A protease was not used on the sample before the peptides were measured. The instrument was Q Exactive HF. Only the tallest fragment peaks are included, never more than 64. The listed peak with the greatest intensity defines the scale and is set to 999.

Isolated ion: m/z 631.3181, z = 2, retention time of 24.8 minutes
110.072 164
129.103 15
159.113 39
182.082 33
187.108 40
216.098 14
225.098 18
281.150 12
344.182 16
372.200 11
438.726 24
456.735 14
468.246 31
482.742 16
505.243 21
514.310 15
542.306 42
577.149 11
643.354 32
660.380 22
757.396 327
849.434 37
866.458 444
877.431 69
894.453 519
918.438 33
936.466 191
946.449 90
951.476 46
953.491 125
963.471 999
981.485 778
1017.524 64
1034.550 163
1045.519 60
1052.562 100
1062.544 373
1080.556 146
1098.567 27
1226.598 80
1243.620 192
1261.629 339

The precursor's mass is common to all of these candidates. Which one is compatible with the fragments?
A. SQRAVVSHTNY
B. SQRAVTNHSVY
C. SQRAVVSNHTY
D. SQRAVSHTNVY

Choice B, SQRAVTNHSVY. Per candidate, the matched b and y ions number 5 for A, 11 for B, 5 for C and 7 for D.

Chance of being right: 0.99
Peak assignments:
mz,ion
110.07,immonium H
159.11,internal SV-CO
182.08,y1
187.11,internal SV
216.10,b2
225.10,internal HS
281.15,y2
372.20,b3
438.73,b8-H2O++
505.24,y4
514.31,a5
542.31,b5
643.35,b6
757.40,b7
866.46,a8
877.43,b8-NH3
894.45,b8
953.49,a9
963.47,b9-H2O
981.49,b9
1052.56,a10
1062.54,b10-H2O
1080.56,b10
1261.63,parent